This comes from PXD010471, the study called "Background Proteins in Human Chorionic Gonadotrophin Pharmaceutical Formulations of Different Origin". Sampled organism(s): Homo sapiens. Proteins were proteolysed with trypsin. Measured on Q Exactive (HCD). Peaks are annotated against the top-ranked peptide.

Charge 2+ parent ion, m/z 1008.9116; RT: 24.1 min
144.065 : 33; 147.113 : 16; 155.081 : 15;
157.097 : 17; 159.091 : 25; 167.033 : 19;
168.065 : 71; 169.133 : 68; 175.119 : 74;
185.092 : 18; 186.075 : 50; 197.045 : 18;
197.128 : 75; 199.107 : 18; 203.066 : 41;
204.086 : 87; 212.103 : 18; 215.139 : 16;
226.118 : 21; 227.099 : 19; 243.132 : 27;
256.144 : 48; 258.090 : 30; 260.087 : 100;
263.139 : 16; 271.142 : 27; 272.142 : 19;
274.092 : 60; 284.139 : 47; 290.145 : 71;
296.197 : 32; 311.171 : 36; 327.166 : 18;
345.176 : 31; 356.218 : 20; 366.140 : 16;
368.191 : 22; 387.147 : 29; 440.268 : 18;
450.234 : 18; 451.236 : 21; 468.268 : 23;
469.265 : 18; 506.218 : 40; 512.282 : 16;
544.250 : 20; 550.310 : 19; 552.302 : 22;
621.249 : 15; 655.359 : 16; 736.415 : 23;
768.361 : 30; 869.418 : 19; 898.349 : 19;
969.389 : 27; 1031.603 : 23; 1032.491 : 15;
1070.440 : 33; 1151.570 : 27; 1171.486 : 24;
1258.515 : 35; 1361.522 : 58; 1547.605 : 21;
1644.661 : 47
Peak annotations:
m/z 175.119: y1
m/z 290.145: y2
m/z 506.218: y4
m/z 621.249: y5
m/z 898.349: y7
m/z 969.389: y8
m/z 1070.440: y9
m/z 1171.486: y10
m/z 1258.515: y11
m/z 1361.522: y12
m/z 1547.605: y13
m/z 1644.661: y14
m/z 203.066: b2
m/z 260.087: b3
m/z 387.147: int PWC
m/z 159.091: W immonium
Best candidate: SDGLPWCSTTANYDTDDR (firm, 99%)
Calculated mass: 2015.8167 Da
Neutral mass: 2015.809 Da
Residues the ladder does not order: S1-D2, N12-Y13, T15-D16